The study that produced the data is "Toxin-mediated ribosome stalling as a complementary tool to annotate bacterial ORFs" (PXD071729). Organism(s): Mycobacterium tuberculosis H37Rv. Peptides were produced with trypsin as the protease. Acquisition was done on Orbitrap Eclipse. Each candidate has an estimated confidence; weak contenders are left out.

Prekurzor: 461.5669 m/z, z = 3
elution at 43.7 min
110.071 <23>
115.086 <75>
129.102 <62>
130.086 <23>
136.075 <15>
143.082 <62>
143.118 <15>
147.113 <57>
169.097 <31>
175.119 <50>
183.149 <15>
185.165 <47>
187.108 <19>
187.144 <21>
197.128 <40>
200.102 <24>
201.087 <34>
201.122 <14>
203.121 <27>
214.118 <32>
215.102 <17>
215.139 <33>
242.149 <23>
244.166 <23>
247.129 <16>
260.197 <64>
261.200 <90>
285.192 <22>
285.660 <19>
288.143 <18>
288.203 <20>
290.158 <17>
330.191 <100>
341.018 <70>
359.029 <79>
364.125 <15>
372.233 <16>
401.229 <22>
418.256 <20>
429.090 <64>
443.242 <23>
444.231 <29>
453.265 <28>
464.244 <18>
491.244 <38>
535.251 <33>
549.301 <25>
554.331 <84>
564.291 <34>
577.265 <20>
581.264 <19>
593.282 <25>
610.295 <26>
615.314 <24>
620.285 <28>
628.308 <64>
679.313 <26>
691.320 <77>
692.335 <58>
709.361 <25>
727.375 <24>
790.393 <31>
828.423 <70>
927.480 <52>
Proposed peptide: VLQDHVAAMENR, probability 90%
Modified residues: none | Formula: C57H95N19O19S | Calculated monoisotopic mass: 1381.6772 Da | Share of listed intensity explained: 12% | Bond coverage: 4 of 11 | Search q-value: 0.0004 | From protein: Probable second part of macrolide-transport ATP-binding protein ABC transporter (Rv1667c, O53915) | Protein positions: 197-208 | Organism: Mycobacterium tuberculosis | Neutral mass: 1381.679 Da | Order taken from the database: V1-H5, A8-N11
Peak labels: 110.07 = imm. H, 175.12 = y1, 185.17 = a2, 577.27 = y10-NH3²⁺, 620.29 = y5, 691.32 = y6, 790.39 = y7
Probably co-isolated: AAAAGLVTVHGDATK [z=3] - 143.08 = b2, 147.11 = y1, 214.12 = b3, 491.24 = y5, 554.33 = b7, 628.31 = y6, 727.38 = y7, 828.42 = y8